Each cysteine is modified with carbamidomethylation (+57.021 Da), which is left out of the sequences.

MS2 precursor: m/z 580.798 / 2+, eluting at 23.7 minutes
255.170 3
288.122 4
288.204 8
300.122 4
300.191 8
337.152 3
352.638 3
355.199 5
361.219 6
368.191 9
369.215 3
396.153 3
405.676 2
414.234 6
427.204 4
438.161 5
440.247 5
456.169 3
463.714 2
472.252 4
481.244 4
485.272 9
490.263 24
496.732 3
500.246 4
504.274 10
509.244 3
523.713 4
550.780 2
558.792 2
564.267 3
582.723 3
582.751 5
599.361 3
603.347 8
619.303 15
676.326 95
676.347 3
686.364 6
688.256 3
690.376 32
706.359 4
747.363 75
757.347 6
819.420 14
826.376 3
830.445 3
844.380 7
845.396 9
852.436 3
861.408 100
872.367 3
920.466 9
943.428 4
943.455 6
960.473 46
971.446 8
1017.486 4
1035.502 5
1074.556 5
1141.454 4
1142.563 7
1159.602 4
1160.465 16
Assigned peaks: 300.191 -> b3 | 361.219 -> y3 | 414.234 -> b4 | 472.252 -> y4-18 | 485.272 -> b5 | 490.263 -> y4 | 619.303 -> y5 | 676.326 -> y6 | 747.363 -> y7 | 844.380 -> y8-17 | 861.408 -> y8 | 943.455 -> y9-17 | 960.473 -> y9
Putative peptide: SLVNAGEESVR
Certainty: 99%
Elemental formula: C47H81N15O19
Calculated mass: 1159.5833 Da
Matched intensity: 59%
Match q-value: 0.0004
From protein: TonB-dependent receptor (CCNA_01042, A0A0H3C705)
Specificity: one end was not made by the enzyme
Residues the ladder does not order: S1-L2, S9-R11

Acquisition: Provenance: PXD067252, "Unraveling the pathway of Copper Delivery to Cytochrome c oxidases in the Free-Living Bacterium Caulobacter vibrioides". Sample: Caulobacter vibrioides NA1000. The sample: strain: NA1000; material: whole cells. Proteolysis: trypsin. Acquisition was done on timsTOF Pro.